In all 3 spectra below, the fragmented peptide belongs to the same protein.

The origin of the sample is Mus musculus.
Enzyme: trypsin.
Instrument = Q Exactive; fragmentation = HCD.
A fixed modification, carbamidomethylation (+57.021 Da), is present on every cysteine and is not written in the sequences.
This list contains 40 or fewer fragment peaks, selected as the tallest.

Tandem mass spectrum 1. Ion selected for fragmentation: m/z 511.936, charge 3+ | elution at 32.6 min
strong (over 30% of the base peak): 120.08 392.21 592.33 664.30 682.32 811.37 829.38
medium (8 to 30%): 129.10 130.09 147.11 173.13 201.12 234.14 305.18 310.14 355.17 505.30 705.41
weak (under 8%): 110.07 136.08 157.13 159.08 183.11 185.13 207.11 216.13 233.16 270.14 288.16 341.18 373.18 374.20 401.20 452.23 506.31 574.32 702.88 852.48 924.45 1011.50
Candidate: ESRPPDFLSISASK
How sure: very high, 99%
Assignments:
imm(F)	120.08
y6	592.33
b6-H2O	664.30
y4	392.21
b7-H2O	811.37
b6	682.32
b7	829.38
y2	234.14
b3-H2O	355.17
y5	505.30
internal-LS-CO	173.13
y1-H2O	129.10
y7	705.41
internal-LS	201.12
y3	305.18
y1	147.11
y1-NH3	130.09
internal-PPD	310.14
b4-H2O	452.23
y2-H2O	216.13
b3	373.18
y6-H2O	574.32
internal-SA	159.08
b9-H2O	1011.50
b8-H2O	924.45
y8	852.48
y3-NH3	288.16
internal-LS-H2O	183.11
y13^2+	702.88
y4-H2O	374.20

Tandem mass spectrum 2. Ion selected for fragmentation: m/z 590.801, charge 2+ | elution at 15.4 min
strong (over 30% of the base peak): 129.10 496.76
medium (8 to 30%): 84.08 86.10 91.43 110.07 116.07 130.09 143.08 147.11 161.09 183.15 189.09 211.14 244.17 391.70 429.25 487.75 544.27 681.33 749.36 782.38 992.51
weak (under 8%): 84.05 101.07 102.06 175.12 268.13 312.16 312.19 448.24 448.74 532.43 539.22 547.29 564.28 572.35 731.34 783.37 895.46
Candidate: STPLTHDGQPK
How sure: very high, 99%
Assignments:
y9^2+	496.76
y1-H2O	129.10
y7	782.38
imm(K-NH3)	84.08
internal-PL-CO	183.15
y1	147.11
y2	244.17
a2	161.09
y9	992.51
y6	681.33
imm(L/I)	86.10
y7^2+	391.70
b2	189.09
y4	429.25
imm(H)	110.07
internal-PL	211.14
y9-H2O^2+	487.75
y5	544.27
y1-NH3	130.09
imm(Q-NH3)	84.05
y8	895.46
internal-PLTHD	564.28
internal-TPL	312.19
imm(Q)	101.07
b3-H2O	268.13
y10^2+	547.29
y8^2+ isotope	448.74
y8^2+	448.24

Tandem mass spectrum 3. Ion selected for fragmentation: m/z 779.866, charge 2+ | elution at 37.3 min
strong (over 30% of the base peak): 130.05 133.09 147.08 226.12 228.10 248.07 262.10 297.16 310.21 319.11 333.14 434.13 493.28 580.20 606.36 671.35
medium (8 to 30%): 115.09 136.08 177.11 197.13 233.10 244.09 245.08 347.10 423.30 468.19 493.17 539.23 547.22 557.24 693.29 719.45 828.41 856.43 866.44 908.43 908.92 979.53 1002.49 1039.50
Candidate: EMPQAPVLISCADQ
How sure: very high, 99%
Assignments:
internal-PQA	297.16
y2	262.10
y1	147.08
internal-SCAD	434.13
y5	580.20
internal-PVL	310.21
y3	333.14
internal-SCA	319.11
internal-PQAPV	493.28
y1-NH3	130.05
internal-PQAPVL	606.36
b8	866.44
internal-CAD	347.10
b5-H2O	539.23
b5	557.24
y4	493.17
y9	1002.49
internal-PVLI	423.30
y2-NH3	245.08
y2-H2O	244.09
b4-H2O	468.19
y6	693.29
a2	233.10
b9	979.53

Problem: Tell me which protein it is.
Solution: HMG box transcription factor BBX (Bbx, Q8VBW5).

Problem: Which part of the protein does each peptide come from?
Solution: ESRPPDFLSISASK (547-560), STPLTHDGQPK (883-893), EMPQAPVLISCADQ (894-907).

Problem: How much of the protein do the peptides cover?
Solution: Out of 907 residues, 39; that is 4%.